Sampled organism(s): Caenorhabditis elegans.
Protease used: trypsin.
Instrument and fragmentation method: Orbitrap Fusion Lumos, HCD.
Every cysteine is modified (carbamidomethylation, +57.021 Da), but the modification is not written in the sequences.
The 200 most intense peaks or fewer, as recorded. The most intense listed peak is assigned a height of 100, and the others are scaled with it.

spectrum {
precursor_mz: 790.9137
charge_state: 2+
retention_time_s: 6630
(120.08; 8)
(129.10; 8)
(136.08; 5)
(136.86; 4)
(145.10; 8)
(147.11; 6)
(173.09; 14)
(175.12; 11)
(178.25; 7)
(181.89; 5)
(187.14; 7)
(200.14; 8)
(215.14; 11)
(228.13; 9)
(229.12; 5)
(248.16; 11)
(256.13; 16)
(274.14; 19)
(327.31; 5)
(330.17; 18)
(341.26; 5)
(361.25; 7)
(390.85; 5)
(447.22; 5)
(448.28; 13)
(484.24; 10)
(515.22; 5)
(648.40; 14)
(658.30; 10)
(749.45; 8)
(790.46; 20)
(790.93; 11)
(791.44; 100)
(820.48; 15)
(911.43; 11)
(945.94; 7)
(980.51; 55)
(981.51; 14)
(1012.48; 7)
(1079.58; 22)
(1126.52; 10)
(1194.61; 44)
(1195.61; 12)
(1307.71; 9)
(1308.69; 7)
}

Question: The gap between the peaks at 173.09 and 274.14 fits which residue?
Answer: The observed gap, 101.05, agrees with the residue mass of threonine (T), 101.05.

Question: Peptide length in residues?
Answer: Its length is 15 residues.

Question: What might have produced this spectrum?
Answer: TATLDVCATSLSITK
Confidence: 0.99
Could also be: none

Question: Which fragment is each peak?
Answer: y1-H2O at 129.10, a2 at 145.10, y1 at 147.11, b2 at 173.09, int TL-CO at 187.14, int TL at 215.14, int LD at 229.12, y2 at 248.16, b3-H2O at 256.13, b3 at 274.14, int TLD at 330.17, y3 at 361.25, y4 at 448.28, b5-H2O at 484.24, y6 at 648.40, y7 at 749.45, y8 at 820.48, y9 at 980.51, y9 iso1 at 981.51, y10 at 1079.58, y11 at 1194.61, y11 iso1 at 1195.61

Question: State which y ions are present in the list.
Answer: y1, y2, y3, y4, y6, y7, y8, y9, y10 and y11.

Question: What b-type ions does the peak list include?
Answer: b2 and b3.

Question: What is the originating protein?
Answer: WD_REPEATS_REGION domain-containing protein (CELE_K05C4.5, Q9XUU8), residues 411 to 425.